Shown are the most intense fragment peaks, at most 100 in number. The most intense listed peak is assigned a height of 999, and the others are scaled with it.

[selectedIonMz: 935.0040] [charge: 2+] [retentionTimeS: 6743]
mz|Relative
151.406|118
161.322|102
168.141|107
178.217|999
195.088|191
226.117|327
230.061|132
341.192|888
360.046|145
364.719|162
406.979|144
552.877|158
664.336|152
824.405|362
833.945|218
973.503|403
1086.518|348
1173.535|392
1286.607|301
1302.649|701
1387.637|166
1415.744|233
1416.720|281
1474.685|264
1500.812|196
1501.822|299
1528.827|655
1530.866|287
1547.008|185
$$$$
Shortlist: {"RPFGVAVMDITDIIHGK": "90%"}
Modifications: none; Molecular formula: C84H137N23O23S; Protein: Dedicator of cytokinesis protein 5 (DOCK5, Q9H7D0); Position in protein: 320-336
Annotation: y3 (341.192); b9 (973.503); b12 (1302.649); b13 (1415.744); b14 (1528.827)

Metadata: Origin (species): Homo sapiens. Experimental condition: material: retinal pigment epithelium, organelle-enriched fraction; clinical group: early AMD (Minnesota Grading System stage 2). The digesting enzyme was trypsin. The peptides were measured on Orbitrap Fusion Lumos.